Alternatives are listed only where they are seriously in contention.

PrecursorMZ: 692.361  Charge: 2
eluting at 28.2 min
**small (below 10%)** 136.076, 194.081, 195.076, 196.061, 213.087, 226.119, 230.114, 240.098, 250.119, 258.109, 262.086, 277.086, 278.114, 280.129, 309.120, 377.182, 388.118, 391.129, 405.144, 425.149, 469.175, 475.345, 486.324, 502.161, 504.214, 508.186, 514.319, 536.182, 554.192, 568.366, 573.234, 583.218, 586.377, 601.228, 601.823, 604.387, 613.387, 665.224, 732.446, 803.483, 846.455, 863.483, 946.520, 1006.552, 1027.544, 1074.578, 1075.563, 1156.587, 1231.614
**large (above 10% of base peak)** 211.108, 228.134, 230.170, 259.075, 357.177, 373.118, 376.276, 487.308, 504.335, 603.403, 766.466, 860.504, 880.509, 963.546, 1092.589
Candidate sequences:
1. VQEM(+15.99)NYVQK(+229.16) (0.99)
Chemical formula: C57[13C]4H99N14[15N]O19S
Monoisotopic mass: 1382.7067 Da
Share of listed intensity explained: 81%
From protein: Long-chain-fatty-acid--CoA ligase 4 (Acsl4, Q9QUJ7)
Protein positions: 389-397
Species: Mus musculus
Precursor neutral mass: 1382.707 Da
Annotated peaks:
| m/z | ion |
|---|---|
| 376.276 | y(1) |
| 504.335 | y(2) |
| 603.403 | y(3) |
| 766.466 | y(4) |
| 880.509 | y(5) |
| 1027.544 | y(6) |
| 1156.587 | y(7) |
| 228.134 | b(2) |
| 357.177 | b(3) |
| 504.214 | b(4) |
| 486.324 | y(2)-H2O |
| 487.308 | y(2)-NH3 |
| 586.377 | y(3)-NH3 |
| 863.483 | y(5)-NH3 |
| 963.546 | y(6)-CH4SO |
| 1092.589 | y(7)-CH4SO |
| 211.108 | b(2)-NH3 |
| 601.228 | b(5)-NH3 |
| 230.114 | int QE-CO |
| 240.098 | int QE-H2O |
| 250.119 | int NY-CO |
| 258.109 | int QE |
| 259.075 | int EM(+15.99)-H2O |
| 262.086 | int M(+15.99)N |
| 277.086 | int EM(+15.99) |
| 278.114 | int NY |
| 373.118 | int EM(+15.99)N-H2O |
| 377.182 | int NYV |
| 391.129 | int EM(+15.99)N |
| 405.144 | int QEM(+15.99) |
| 425.149 | int M(+15.99)NY |
| 554.192 | int EM(+15.99)NY |
| 136.076 | imm(Y) |
| 230.170 | tag ion |

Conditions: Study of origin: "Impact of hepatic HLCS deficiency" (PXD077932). Species sampled: Mus musculus. Experimental condition: run type: fraction series; material: liver; genotype: Hlcs floxed; time: 24 h fasted; tmt mix: eGFP-injected control and iCre-injected Hlcs liver knockout; fraction: 8. The digest was prepared with trypsin. Instrument and fragmentation method: Orbitrap Fusion Lumos, HCD.